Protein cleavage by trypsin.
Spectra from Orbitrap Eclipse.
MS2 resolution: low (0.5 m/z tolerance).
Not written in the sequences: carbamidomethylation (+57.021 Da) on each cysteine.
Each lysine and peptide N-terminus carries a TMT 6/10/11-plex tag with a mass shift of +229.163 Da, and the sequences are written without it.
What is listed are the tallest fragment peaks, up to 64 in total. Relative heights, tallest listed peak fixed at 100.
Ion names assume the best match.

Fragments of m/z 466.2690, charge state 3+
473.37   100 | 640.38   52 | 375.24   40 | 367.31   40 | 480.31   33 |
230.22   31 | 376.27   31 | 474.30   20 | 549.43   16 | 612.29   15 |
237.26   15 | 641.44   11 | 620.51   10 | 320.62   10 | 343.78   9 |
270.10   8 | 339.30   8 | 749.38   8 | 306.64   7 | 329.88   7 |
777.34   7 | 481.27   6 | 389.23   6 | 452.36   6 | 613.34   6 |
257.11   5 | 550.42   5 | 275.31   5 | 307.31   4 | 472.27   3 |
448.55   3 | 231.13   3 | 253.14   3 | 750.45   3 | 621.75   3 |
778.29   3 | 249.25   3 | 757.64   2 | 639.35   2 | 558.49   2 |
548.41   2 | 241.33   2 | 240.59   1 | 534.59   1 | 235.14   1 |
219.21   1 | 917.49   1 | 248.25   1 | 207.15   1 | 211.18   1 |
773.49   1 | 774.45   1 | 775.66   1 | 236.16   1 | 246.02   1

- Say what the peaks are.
  y1 +K 376.27
y2 +P 473.37
y2^2 237.26
y3 +F 620.51
y5 +CH 917.49
b1 +H 367.31
b2 +I 480.31
b3 +C 640.38
b3^2 320.62
b4 +H 777.34
b4^2 389.23
a1 339.30
a2 452.36
a3 612.29
y2+i 474.30
b2+i 481.27
b3+i 641.44
b4+i 778.29

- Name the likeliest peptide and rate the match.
  HICHFPK
Confidence: 99%
Alternatives: none close